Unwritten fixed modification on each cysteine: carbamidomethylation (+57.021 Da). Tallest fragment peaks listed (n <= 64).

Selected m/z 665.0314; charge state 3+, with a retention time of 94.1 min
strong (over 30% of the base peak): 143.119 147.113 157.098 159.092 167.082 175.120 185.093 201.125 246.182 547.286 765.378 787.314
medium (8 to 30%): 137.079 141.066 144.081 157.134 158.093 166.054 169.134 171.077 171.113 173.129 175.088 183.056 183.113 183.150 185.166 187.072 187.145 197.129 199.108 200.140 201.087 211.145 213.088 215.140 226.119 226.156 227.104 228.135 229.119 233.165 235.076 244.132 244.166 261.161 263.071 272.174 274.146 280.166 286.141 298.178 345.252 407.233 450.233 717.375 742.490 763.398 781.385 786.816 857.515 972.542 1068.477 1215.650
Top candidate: GLPSIFYDKDDGLNLVVK
Estimated probability: 99%
Formula: C92H145N21O28
Theoretical neutral mass: 1992.0568 Da
Error: +7.8 ppm
Intensity explained: 24%
Order taken from the database: G1-L2, P3-I5, F6-K9, G12-L15
Interpreted peaks: 147.113 -> y1, 246.182 -> y2, 345.252 -> y3, 173.129 -> y3(2+), 742.490 -> y7, 857.515 -> y8, 972.542 -> y9, 763.398 -> y13(2+), 171.113 -> b2, 143.119 -> a2, 280.166 -> internal-LPS-H2O, 286.141 -> internal-DGL, 298.178 -> internal-LPS

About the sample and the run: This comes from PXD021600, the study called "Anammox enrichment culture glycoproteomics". The study covers Candidatus Kuenenia stuttgartensis and Candidatus Brocadia sapporoensis. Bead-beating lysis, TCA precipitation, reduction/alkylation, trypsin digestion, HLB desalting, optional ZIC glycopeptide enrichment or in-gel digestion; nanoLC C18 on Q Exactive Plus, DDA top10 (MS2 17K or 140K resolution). Recorded for this sample: material: enrichment culture biomass. The digest was prepared with trypsin. The experiment used HCD for fragmentation.